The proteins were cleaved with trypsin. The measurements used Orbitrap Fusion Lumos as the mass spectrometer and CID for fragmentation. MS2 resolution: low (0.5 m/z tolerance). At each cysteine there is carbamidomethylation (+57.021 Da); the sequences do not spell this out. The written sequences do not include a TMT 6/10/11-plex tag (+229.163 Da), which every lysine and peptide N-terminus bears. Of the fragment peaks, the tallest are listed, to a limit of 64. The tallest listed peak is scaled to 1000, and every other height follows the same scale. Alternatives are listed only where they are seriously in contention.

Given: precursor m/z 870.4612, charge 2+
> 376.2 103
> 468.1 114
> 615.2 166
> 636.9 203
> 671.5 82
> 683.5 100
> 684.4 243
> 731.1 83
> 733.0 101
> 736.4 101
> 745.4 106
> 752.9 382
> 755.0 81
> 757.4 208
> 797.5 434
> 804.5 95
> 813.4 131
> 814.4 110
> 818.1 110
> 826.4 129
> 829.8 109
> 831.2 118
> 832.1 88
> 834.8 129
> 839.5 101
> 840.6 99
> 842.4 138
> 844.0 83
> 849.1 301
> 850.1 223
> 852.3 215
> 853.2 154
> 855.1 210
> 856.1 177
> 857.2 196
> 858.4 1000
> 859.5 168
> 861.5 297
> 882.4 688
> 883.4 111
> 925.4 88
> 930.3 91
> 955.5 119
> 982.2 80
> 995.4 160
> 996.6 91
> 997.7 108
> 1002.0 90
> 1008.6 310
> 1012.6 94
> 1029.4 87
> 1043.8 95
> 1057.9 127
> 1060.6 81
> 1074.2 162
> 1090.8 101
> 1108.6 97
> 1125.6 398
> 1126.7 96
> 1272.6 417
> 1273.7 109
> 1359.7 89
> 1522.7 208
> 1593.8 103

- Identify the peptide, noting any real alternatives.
  1. QVCQLPGLFSYAQ (high, 99%)

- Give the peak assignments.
  y4 at 468.1, y5 +F at 615.2, y8 +PGL at 882.4, y9 +L at 995.4, b4 at 745.4, b5 +L at 858.4, b6 +P at 955.5, b7 +G at 1012.6, b8 +L at 1125.6, b9 +F at 1272.6, b10 +S at 1359.7, b11 +Y at 1522.7, b12 +A at 1593.8, b8-NH3 at 1108.6, prec-H2O++ at 861.5, b5 isotope at 859.5, y8 isotope at 883.4, b8 isotope at 1126.7, b9 isotope at 1273.7